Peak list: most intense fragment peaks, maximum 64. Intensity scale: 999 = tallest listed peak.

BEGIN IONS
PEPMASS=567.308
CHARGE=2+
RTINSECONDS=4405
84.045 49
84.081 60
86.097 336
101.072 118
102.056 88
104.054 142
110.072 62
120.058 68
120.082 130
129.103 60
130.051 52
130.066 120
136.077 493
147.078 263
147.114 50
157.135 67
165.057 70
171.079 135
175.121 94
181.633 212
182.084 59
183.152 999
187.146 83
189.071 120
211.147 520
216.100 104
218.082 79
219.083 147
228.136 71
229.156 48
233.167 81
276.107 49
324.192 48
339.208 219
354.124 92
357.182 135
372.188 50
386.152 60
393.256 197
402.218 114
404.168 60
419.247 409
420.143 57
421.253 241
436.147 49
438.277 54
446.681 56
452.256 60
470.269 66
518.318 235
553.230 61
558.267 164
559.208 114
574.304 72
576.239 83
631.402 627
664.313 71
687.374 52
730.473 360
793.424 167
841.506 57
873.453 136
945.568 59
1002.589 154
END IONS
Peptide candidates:
1. MGSQVLVPFR, probability 99%
Modifications: none
Elemental formula: C51H84N14O13S
Bond coverage: 8 of 9
Protein match: NADH dehydrogenase [ubiquinone] 1 alpha subcomplex subunit 9, mitochondrial (At2g20360, Q9SK66)
Peak identities:
84.045 → imm(Q-17)
86.097 → imm(L/I)
101.072 → imm(Q)
104.054 → imm(M)
120.082 → imm(F)
175.121 → y1
189.071 → b2
276.107 → b3
386.152 → b4-18
402.218 → y3-17
404.168 → b4
419.247 → y3
421.253 → y7-17^2
518.318 → y4
631.402 → y5
730.473 → y6
841.506 → y7-17
945.568 → y8
1002.589 → y9

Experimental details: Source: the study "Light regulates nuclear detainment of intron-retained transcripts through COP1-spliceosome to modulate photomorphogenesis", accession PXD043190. Organism of origin: Arabidopsis thaliana. The sample: genotype: DCS2 overexpression (YFP tag); treatment: immunoprecipitation bait DCS2 (YFP tag). Digestion enzyme: trypsin. Fragmentation was carried out by HCD, with Orbitrap Fusion as the instrument.